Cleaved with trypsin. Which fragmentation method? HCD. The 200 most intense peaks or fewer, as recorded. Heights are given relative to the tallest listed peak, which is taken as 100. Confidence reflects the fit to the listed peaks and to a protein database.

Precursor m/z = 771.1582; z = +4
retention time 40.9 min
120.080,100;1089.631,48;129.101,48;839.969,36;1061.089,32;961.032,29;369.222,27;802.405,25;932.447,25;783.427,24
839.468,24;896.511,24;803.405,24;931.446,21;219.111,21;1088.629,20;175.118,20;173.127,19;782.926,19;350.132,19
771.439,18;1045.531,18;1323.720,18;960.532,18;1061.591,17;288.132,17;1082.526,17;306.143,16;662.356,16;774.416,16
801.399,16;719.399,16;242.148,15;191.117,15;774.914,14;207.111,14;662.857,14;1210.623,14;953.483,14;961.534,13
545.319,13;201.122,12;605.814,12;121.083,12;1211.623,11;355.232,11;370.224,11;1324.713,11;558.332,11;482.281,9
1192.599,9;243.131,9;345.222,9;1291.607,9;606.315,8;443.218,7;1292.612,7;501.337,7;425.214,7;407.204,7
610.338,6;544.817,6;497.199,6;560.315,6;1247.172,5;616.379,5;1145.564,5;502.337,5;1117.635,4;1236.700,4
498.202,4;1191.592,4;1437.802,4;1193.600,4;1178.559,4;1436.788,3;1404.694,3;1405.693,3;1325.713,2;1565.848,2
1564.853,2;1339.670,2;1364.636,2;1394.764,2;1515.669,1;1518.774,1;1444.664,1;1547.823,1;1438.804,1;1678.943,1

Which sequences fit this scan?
{"ANKEFGDSLSLEILQIIKESQQQHGLR": "firm, 99%"}

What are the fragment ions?
imm. F 120.08; imm. F isotope 121.08; y1 175.12; y3 345.22; internal-ILQ 355.23; b4-H2O 425.21; b4 443.22; y4 482.28; y10 2+ 605.81; y10 2+ isotope 606.32; y5 610.34; y11 2+ 662.36; y11 2+ isotope 662.86; y13-NH3 2+ 774.42; y13-NH3 2+ isotope 774.91; y13 2+ 782.93; y13 2+ isotope 783.43; y14 2+ 839.47; y14 2+ isotope 839.97; y8 953.48; y16 2+ 960.53; y16 2+ isotope 961.03; y16 2+ 2nd isotope 961.53; y9 1082.53; y10 1210.62; y10 isotope 1211.62; b12 1291.61; b12 isotope 1292.61; b13 1404.69; b13 isotope 1405.69; y12 1436.79; y12 isotope 1437.80; y12 2nd isotope 1438.80; y13-NH3 1547.82; y13 1564.85; y13 isotope 1565.85

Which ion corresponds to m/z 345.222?
Peak m/z 345.222 -> y3: the last 3 residues (GLR), charge 1+.

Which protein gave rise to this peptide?
Signal recognition particle subunit SRP68 (SRP68, Q9UHB9), residues 50 to 76.